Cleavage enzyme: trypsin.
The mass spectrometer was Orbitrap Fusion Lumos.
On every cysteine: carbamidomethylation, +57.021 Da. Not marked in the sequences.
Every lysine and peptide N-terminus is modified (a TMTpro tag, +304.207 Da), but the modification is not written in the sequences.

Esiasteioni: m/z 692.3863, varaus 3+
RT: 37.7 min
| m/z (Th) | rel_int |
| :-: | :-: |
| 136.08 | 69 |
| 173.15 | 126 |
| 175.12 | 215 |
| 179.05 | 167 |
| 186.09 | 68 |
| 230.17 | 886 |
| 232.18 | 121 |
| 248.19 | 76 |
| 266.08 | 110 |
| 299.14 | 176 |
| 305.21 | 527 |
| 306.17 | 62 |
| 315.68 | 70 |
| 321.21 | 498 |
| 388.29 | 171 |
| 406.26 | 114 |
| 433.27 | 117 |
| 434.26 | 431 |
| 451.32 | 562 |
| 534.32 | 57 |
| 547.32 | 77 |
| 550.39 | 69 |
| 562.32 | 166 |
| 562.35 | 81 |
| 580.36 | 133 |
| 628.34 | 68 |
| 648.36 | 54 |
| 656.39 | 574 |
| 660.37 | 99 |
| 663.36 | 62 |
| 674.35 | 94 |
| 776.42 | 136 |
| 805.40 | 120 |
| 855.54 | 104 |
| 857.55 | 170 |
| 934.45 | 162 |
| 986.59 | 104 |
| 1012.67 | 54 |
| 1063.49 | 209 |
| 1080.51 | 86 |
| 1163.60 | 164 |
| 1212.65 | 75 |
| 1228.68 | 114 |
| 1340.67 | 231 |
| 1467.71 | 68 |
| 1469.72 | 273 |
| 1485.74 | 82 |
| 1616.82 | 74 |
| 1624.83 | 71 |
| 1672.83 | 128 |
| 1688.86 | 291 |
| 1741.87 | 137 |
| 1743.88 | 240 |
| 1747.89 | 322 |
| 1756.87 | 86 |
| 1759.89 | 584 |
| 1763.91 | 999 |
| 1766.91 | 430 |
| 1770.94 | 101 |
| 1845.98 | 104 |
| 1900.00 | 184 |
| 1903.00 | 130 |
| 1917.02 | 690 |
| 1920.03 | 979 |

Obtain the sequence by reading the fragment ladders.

Precursor at m/z 692.3863 and 3+, hence neutral mass 2074.137 Da.

y ladder, read from the C-terminal end, beginning with water plus a proton (19.018):
y1 451.32: +432.30 = K(+304.21)
y2 580.36: +129.04 = E
y3 1012.67: +432.31 = K(+304.21)
What is left from the last y ion to MH+: 1062.47 = a gap, left open

b ions in order from the N-terminus, measured from a proton (1.007):
b1 434.26: +433.25 = E with the terminal +304.21
b2 562.32: +128.06 = Q
b4 805.40: +243.08 = a gap, perhaps D + Q, or E + N
b5 934.45: +129.05 = E
b6 1063.49: +129.04 = E
b8 1624.83: +561.34 = a gap, perhaps E + K(+304.21)
MH+ less water exceeds the last b ion by 432.30, corresponding to K(+304.21)

So far the sequence reads EQ[243.08 Da]EEKEK, with masses in place of the unread parts.

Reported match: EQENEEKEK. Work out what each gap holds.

243.08: EN, 243.086 by calculation
Peptide mass: 2074.136 Da (calculated).

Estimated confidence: very high
Fragment assignments:
| m/z | ion |
|---|---|
| 451.32 | y1 |
| 305.21 | intact tag |
| 434.26 | b1 |
| 1063.49 | b6 |
| 562.32 | b2 |
| 934.45 | b5 |
| 580.36 | y2 |
| 805.40 | b4 |
| 406.26 | a1 |
| 562.35 | y2-H2O |
| 1624.83 | b8 |
| 663.36 | a3 |
| 534.32 | a2 |
| 1012.67 | y3 |